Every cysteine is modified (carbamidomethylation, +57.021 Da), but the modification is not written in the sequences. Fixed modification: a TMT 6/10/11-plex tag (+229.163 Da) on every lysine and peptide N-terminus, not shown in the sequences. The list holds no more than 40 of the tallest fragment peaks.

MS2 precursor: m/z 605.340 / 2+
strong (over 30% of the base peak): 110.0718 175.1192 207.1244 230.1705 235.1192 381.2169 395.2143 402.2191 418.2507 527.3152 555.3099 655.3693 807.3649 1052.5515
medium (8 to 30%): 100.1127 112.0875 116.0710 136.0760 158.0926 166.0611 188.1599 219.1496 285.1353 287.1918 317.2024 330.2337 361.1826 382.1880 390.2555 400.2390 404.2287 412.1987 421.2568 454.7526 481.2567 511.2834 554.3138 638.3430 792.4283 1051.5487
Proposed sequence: STHPHFVR - near certain
Elemental formula: C52[13C]4H85N16[15N]O13; Share of listed intensity explained: 67%; Cleavages seen: 5 of 7; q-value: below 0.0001; Measured neutral mass: 1208.665 Da; Residues whose order the peaks leave open: P4-H5, F6-V7
Assigned peaks:
immonium H: 110.0718
immonium R-NH3: 112.0875
y1-NH3: 158.0926
y1: 175.1192
internal HP-CO: 207.1244
tag ion: 230.1705
internal HP: 235.1192
internal HF: 285.1353
b1: 317.2024
internal PHF: 382.1880
a2: 390.2555
b5^2+: 395.2143
b2-H2O: 400.2390
y3-NH3: 404.2287
b2: 418.2507
y3: 421.2568
internal PHFV: 481.2567
a3: 527.3152
b3: 555.3099
y5-NH3: 638.3430
y5: 655.3693
y6: 792.4283

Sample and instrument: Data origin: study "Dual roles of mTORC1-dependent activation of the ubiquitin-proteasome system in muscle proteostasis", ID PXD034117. The sample under study is from Mus musculus. The sample was digested using trypsin. Instrument for these spectra: Q Exactive HF.